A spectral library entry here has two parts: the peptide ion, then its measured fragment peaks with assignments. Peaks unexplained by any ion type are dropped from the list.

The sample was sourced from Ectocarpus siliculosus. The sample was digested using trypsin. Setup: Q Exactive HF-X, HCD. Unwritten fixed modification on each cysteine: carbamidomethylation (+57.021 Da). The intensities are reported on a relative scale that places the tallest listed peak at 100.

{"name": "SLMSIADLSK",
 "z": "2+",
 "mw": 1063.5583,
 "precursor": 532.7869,
 "peaks": {"84.081": [22.2, "Imm-K-NH3"],"86.097": [45.5, "Imm-L/I"],"104.053": [22.8, "Imm-M"],"129.103": [12.1, "y(1)-H2O"],"130.087": [4.7, "y(1)-NH3"],"147.113": [10.3, "y(1)"],"173.129": [100.0, "a(2)"],"201.124": [44.7, "b(2)"],"234.146": [9.6, "y(2)"],"300.156": [3.8, "int. IAD"],"347.230": [7.9, "y(3)"],"387.188": [7.2, "int. SIAD"],"462.257": [5.2, "y(4)"],"646.379": [10.6, "y(6)"],"733.410": [24.4, "y(7)"],"864.451": [19.0, "y(8)"]}}
Posterior probability: 99%

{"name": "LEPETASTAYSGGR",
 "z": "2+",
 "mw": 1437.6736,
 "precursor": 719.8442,
 "peaks": {"102.056": [4.0, "Imm-E"],"136.076": [6.7, "Imm-Y"],"175.119": [11.5, "y(1)"],"199.108": [31.1, "int. EP-CO"],"215.139": [37.9, "a(2)"],"227.103": [59.6, "int. EP"],"231.099": [3.1, "int. ET"],"243.134": [20.3, "b(2)"],"289.161": [5.1, "y(3)"],"310.141": [7.0, "int. PET-H2O"],"328.151": [26.0, "int. PET"],"376.196": [9.0, "y(4)"],"399.188": [12.7, "int. PETA"],"486.218": [5.3, "int. PETAS"],"539.257": [15.4, "y(5)"],"589.776": [37.3, "y(12)-H2O++"],"598.781": [100.0, "y(12)++"],"610.296": [17.1, "y(6)"],"711.343": [22.9, "y(7)"],"798.375": [44.4, "y(8)"],"869.412": [27.6, "y(9)"],"970.459": [60.4, "y(10)"],"1081.501": [3.3, "y(11)-H2O"],"1099.499": [16.1, "y(11)"],"1196.554": [40.3, "y(12)"]}}
Posterior probability: 99%

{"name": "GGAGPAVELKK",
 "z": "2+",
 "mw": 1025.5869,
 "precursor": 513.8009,
 "peaks": {"72.081": [34.1, "Imm-V"],"84.081": [39.6, "Imm-K-NH3"],"86.097": [42.7, "Imm-L/I"],"102.055": [10.2, "Imm-E"],"115.051": [8.2, "b(2)"],"129.102": [100.0, "y(1)-H2O"],"130.086": [36.8, "y(1)-NH3"],"147.113": [53.4, "y(1)"],"158.093": [9.7, "a(3)"],"186.087": [28.9, "b(3)"],"215.114": [18.4, "a(4)"],"226.119": [12.2, "int. AGP"],"243.109": [21.6, "b(4)"],"275.207": [12.0, "y(2)"],"371.227": [22.6, "int. ELK"],"388.292": [9.4, "y(3)"],"392.750": [51.7, "y(7)++"],"421.261": [55.6, "y(8)++"],"456.783": [14.1, "y(9)++"],"485.290": [12.0, "y(10)++"],"517.337": [14.6, "y(4)"],"616.400": [12.7, "y(5)"],"687.441": [16.3, "y(6)"],"784.494": [41.4, "y(7)"],"841.516": [18.9, "y(8)"]}}
Posterior probability: 99%

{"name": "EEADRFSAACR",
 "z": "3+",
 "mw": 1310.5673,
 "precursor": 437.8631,
 "peaks": {"102.055": [29.3, "a(1)"],"112.087": [12.2, "Imm-R-NH3"],"120.081": [85.0, "Imm-F"],"158.093": [20.8, "y(1)-NH3"],"175.119": [91.3, "y(1)"],"231.096": [13.2, "a(2)"],"241.082": [28.1, "b(2)-H2O"],"335.149": [20.7, "y(2)"],"406.187": [37.5, "y(3)"],"434.217": [36.4, "y(7)++"],"477.222": [35.9, "y(4)"],"491.730": [32.9, "y(8)++"],"527.247": [100.0, "y(9)++"],"564.255": [19.0, "y(5)"],"583.248": [30.5, "b(5)-H2O"],"591.771": [17.1, "y(10)++"]}}
Posterior probability: 99%

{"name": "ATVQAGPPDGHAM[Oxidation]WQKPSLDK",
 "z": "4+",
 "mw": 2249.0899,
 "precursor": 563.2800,
 "peaks": {"155.082": [49.0, "b(2)-H2O"],"173.092": [31.2, "b(2)"],"254.150": [38.9, "b(3)-H2O"],"262.140": [16.5, "y(2)"],"507.244": [41.0, "b(11)-H2O++"],"542.596": [12.8, "y(14)+++"],"559.310": [61.3, "y(5)"],"574.948": [62.9, "y(15)+++"],"593.955": [14.5, "y(16)+++"],"687.409": [18.8, "y(6)"],"707.350": [25.5, "y(12)++"],"764.866": [12.5, "y(13)++"],"765.367": [13.5, "y(13)++ isotope"],"781.392": [37.2, "y(14)-CH4SO++"],"804.388": [12.3, "y(14)-H2O++"],"813.392": [100.0, "y(14)++"],"861.917": [18.5, "y(15)++"],"862.420": [22.6, "y(15)++ isotope"],"876.421": [61.6, "b(10)-H2O"],"890.427": [19.3, "y(16)++"],"925.954": [13.3, "y(17)++"]}}
Posterior probability: 99%